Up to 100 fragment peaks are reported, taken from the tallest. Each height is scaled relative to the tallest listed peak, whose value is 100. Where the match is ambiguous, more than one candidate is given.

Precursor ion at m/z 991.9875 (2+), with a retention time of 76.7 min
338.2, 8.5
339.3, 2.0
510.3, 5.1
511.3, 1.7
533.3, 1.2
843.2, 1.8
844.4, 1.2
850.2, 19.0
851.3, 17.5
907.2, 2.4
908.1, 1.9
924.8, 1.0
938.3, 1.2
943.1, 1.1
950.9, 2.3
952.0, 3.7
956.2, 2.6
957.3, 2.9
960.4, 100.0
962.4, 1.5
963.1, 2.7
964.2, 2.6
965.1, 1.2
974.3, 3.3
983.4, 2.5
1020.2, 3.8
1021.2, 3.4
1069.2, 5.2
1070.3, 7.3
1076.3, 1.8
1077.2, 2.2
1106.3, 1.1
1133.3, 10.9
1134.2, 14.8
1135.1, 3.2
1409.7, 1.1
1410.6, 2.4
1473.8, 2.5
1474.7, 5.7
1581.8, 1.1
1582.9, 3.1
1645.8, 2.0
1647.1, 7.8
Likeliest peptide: (+229.16)-SSEM(+15.99)NILIPQDGDYR
Chance of being right: 0.90
Precursor error: -0.7 ppm | Share of listed intensity explained: 19% | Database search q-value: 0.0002 | Measured neutral mass: 1981.960 Da
Fragment annotation:
ion	m/z
y7	850.2
b8	1133.3
y2	338.2
b7	1020.2
y8	963.1
b11	1473.8
b6	907.2
b13	1645.8

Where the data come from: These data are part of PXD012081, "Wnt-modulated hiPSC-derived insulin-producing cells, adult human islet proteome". The sample was obtained from Homo sapiens. Sample details: run type: fraction series; material: hiPSC-derived pancreatic endocrine cells and adult pancreatic islets (mixed in TMT pool); extract: basic pH reversed-phase peptide fraction. Protein digestion was performed with trypsin. Mass spectrometer: Orbitrap Fusion. Fragmentation method: CID. Fragment m/z values are accurate only to about 0.5.